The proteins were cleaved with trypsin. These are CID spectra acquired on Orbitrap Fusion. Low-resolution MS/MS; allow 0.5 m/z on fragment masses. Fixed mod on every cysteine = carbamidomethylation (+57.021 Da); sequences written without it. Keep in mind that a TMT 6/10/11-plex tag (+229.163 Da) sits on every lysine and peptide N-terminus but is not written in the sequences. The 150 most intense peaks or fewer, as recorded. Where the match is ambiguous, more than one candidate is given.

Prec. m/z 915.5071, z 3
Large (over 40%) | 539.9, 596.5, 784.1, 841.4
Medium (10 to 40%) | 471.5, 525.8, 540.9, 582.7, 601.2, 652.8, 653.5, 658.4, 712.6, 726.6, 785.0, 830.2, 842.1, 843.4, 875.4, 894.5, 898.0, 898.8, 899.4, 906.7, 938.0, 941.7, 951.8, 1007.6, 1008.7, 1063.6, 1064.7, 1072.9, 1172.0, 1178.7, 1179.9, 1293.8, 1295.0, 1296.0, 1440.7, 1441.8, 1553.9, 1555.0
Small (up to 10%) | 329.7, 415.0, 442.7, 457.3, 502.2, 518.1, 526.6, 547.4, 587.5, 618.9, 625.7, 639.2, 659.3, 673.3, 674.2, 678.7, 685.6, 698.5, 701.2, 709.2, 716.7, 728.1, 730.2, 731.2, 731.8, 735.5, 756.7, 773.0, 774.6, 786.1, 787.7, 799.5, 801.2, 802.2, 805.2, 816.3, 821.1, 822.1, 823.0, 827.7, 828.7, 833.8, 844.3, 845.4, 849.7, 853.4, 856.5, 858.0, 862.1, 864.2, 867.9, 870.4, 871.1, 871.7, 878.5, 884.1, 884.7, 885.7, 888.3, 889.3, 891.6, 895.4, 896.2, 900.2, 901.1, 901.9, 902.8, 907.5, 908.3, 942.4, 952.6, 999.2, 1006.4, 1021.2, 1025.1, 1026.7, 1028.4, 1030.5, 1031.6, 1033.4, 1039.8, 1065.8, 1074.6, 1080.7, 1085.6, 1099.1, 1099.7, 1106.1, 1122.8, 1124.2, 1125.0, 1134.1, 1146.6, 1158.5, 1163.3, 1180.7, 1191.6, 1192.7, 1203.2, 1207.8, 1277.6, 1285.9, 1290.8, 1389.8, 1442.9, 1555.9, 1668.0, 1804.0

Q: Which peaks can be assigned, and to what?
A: 502.2 y4; 601.2 y5; 843.4 y7; 1006.4 y8; 1063.6 y9; 1178.7 y10; 1293.8 y11; 1440.7 y12; 1553.9 y13; 1804.0 y15; 902.8 y15²⁺; 941.7 b5; 471.5 b5²⁺; 539.9 b6²⁺; 1191.6 b7; 596.5 b7²⁺; 652.8 b8²⁺; 726.6 b9²⁺; 784.1 b10²⁺; 841.4 b11²⁺; 870.4 b12²⁺; 951.8 b13²⁺; 1072.9 b15²⁺; 1172.0 b17²⁺; 844.3 y7 iso1; 1192.7 b7 iso1; 1441.8 y12 iso1

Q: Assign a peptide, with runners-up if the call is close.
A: AKPGEHILFDDGYLEVVVER, 99%

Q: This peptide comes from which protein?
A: Pyruvate kinase (PAPYR_3216, A0ABQ8UQ29), residues 122 to 141; it is shared, with other genes numbering 1.

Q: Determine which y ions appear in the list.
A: y4, y5, y7, y8, y9, y10, y11, y12, y13 and y15.

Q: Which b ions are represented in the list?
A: b5, b6, b7, b8, b9, b10, b11, b12, b13, b15 and b17.